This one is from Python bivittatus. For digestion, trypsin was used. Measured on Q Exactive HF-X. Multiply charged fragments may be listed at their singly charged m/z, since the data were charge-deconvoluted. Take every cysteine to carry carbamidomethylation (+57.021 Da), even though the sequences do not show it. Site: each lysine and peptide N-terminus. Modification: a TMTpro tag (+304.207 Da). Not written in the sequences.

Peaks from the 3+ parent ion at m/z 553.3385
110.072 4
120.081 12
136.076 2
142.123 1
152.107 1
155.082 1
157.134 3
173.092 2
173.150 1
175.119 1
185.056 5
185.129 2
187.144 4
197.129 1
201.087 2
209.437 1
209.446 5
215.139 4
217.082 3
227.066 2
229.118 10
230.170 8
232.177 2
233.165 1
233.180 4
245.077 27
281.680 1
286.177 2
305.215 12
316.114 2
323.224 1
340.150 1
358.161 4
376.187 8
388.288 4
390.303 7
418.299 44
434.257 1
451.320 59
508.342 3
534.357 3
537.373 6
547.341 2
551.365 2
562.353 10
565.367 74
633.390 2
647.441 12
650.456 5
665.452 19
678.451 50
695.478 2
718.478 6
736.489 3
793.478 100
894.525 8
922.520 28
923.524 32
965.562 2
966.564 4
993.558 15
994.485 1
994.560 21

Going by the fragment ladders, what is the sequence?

The precursor ion (m/z 553.3385, charge 3+) has a neutral mass of 1656.994 Da.

Reading the y ions from the C-terminus, with water plus a proton (19.018) as the start:
y1 451.320: +432.302 = K(+304.21)
y3 665.452: +214.132 = a gap, perhaps L/I + T
y4 736.489: +71.037 = A
Beyond the last y ion, up to the whole peptide (MH+): 921.51 = a gap of unknown composition

The b-ion series, read from the N-terminus, with a start of 1.007 (one proton):
b1 418.299: +417.292 = L/I with the terminal +304.21
b2 565.367: +147.068 = F
b3 678.451: +113.084 = L/I
b4 793.478: +115.027 = D
b5 922.520: +129.042 = E
b6 993.558: +71.038 = A
Last b -> MH+ - H2O (whole peptide): 646.43 = a gap of unknown composition

The steps fix LFLDEA[gap 214.132]K, where a mass stands for residues that they leave open. L is written for L/I.

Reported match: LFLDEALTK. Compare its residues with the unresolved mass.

LT weighs 214.132, for the gap of 214.132.
The peptide's calculated mass is 1656.995 Da.

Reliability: high
Annotation: 120.081 immonium F | 157.134 int AL-CO | 173.092 int EA-CO | 185.129 int AL | 187.144 int LT-CO | 197.129 int LT-H2O | 201.087 int EA | 215.139 int LT | 217.082 int DE-CO | 227.066 int DE-H2O | 229.118 int LD | 245.077 int DE | 286.177 int ALT | 305.215 intact tag | 316.114 int DEA | 340.150 int LDE-H2O | 358.161 int LDE | 376.187 int FLD | 390.303 a1 | 418.299 b1 | 451.320 y1 | 534.357 y2-H2O | 537.373 a2 | 547.341 parent-H2O^3 | 565.367 b2 | 647.441 y3-H2O | 650.456 a3 | 665.452 y3 | 678.451 b3 | 718.478 y4-H2O | 736.489 y4 | 793.478 b4 | 894.525 a5 | 922.520 b5 | 923.524 b5 isotope | 965.562 a6 | 993.558 b6